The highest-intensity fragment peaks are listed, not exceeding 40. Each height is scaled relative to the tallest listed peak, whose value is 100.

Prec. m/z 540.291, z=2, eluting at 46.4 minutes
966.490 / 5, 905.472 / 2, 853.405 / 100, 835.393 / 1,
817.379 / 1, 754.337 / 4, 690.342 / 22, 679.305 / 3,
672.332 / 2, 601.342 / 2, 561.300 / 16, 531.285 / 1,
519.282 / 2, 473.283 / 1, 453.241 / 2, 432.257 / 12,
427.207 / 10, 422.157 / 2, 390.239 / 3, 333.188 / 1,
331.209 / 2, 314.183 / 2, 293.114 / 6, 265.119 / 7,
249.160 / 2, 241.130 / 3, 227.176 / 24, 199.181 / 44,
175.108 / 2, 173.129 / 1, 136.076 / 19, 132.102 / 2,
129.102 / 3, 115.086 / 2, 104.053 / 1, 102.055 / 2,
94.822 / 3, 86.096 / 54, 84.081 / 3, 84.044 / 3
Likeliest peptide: LIYEETRGV
Probability: 0.99
Modifications: none
Formula: C48H78N12O16
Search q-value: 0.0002
From protein: Histone H4 (H4C1, P62805)
Protein's organism: Homo sapiens
Peak assignments:
175.108	y2
331.209	y3
432.257	y4
561.300	y5
690.342	y6
853.405	y7
427.207	y7++
966.490	y8
227.176	b2
390.239	b3
519.282	b4
905.472	b7
453.241	b7++
314.183	y3-NH3
672.332	y6-H2O
835.393	y7-H2O
199.181	a2
531.285	prec-H2O++
265.119	internal YE-CO
293.114	internal YE
422.157	internal YEE
84.044	imm(E-H2O)
86.096	imm(L/I)
102.055	imm(E)
136.076	imm(Y)

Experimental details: The sample was taken from Homo sapiens. Experimental condition: run type: fraction series; strain: SK-N-MC expressing HLA-A*02:01; material: cells; health: Ewing sarcoma; treatment: interferon gamma; dose: 100 IU/mL; time: 24 h; extract: HLA class I peptides (bb7.2 immunoprecipitation); fraction: 6. There was no protease digestion in this experiment. Recorded with HCD fragmentation (instrument: Orbitrap Fusion).